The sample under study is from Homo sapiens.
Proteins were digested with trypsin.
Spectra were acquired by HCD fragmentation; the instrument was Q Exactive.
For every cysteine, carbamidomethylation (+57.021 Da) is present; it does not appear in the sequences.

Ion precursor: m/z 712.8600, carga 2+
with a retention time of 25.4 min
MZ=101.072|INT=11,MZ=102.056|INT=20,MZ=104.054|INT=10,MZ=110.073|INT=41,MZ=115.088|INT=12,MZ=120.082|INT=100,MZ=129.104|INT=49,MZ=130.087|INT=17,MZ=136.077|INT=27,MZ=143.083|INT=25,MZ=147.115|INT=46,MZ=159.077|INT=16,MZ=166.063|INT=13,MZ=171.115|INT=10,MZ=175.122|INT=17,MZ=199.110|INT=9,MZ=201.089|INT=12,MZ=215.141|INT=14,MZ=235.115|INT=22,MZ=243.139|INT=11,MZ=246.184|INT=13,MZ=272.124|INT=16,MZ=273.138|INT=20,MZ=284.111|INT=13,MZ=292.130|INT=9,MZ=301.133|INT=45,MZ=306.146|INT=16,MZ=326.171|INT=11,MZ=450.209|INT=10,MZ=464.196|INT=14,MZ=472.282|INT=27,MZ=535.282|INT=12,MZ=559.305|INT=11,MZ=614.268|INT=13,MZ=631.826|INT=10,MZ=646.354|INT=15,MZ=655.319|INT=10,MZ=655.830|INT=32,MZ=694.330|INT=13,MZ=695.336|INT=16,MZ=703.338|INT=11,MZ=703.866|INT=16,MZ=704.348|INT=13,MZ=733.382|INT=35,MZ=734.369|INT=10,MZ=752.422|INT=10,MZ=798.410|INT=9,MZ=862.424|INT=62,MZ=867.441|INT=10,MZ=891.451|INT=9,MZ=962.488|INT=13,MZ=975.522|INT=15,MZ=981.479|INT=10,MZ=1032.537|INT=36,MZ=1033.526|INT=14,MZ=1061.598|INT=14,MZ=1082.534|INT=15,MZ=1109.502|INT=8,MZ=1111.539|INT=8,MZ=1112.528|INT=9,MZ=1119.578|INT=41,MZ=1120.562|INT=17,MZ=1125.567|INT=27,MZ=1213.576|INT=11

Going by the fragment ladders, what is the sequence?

Precursor m/z 712.8600, charge 2+, neutral mass 1423.705 Da.

Take water plus a proton (19.018) as the start and read the y series from the C-terminus:
y1 147.115: +128.097 = K
y2 246.184: +99.069 = V
y(n) 752.422: +506.238 = a gap (residues unknown)
y(n) 867.441: +115.019 = D
y(n) 981.479: +114.038 = N
y(n) 1082.534: +101.055 = T
Whole peptide (MH+) minus the last y ion: 342.18 = tentatively R + W, order unknown

b-ion ladder, read starting at the N-terminus, from a single proton (1.007):
b2 143.083: +142.076 = perhaps A + A
b3 272.124: +129.041 = E

Between the cleavages of b 272.124 and y 1082.534, by the precursor mass: 71.06 = A

So far the sequence reads [142.076]EATND[506.238]VK, with masses in place of the unread parts.

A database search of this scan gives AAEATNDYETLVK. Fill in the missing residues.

142.076 = AA (calculated 142.074)
506.238 = YETL (calculated 506.238)
The whole peptide comes to 1423.683 Da, against 1423.705 measured.

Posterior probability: 99%
Annotated peaks:
- y1-H2O, 129.10
- y1, 147.12
- imm(Y), 136.08
- b2, 143.08
- imm(E), 102.06
- y1-NH3, 130.09
- b3, 272.12
- y9, 1082.53
- prec-NH3++, 704.35
- y2, 246.18
- a2, 115.09
- y7, 867.44
- y8, 981.48
- y6, 752.42